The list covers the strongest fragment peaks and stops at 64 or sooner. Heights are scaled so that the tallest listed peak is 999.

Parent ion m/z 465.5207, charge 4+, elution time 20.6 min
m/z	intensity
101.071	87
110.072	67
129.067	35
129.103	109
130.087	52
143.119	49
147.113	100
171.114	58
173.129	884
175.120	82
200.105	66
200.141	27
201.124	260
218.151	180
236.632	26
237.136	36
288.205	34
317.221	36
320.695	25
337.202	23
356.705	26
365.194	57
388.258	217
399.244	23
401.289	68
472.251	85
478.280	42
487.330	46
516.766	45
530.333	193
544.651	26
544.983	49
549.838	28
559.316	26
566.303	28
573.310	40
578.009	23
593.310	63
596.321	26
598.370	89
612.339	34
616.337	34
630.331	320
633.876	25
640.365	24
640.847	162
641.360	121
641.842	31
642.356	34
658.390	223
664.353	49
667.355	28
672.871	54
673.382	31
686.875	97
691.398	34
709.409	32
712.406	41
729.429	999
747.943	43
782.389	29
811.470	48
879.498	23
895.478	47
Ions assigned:
m/z 101.071: a2
m/z 110.072: imm. H
m/z 129.067: b2
m/z 129.103: y1-H2O
m/z 130.087: y1-NH3
m/z 147.113: y1
m/z 200.141: a3
m/z 201.124: y2-NH3
m/z 218.151: y2
m/z 317.221: y3
m/z 337.202: a4
m/z 365.194: b4
m/z 388.258: y4
m/z 399.244: y11+++
m/z 478.280: b5
m/z 487.330: y5
m/z 544.651: y15+++
m/z 544.983: y15+++ iso1
m/z 549.838: y10++
m/z 573.310: b11++
m/z 593.310: b6
m/z 596.321: PVREN internal
m/z 598.370: y11++
m/z 630.331: b12++
m/z 633.876: y12++
m/z 664.353: b7
m/z 686.875: b13++
m/z 691.398: y13++
m/z 709.409: PVRENL internal
m/z 747.943: y14++
Plausible peptides:
1) GAVHLDAPVRENLVAVAK	99%
Molecular formula: C82H139N25O24
Error: +6.0 ppm
Explained intensity: 38%
Bond coverage: 14 of 17
Protein: Fructose-1,6-bisphosphatase (DEACI_0376, A0A8S0W6D3)
Residues: 131-148
Organism: Acididesulfobacillus acetoxydans

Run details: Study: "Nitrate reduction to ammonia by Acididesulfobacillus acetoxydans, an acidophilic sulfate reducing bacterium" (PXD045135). organism=Acididesulfobacillus acetoxydans. Recorded for this sample: strain: DSM 29876; material: cells; medium: anoxic basal medium with glycerol and yeast extract; time: mid-exponential phase; treatment: sulfate as electron acceptor (20 mM sulfate). enzyme=trypsin. The spectra come from Orbitrap Exploris 480, and fragmentation was by HCD.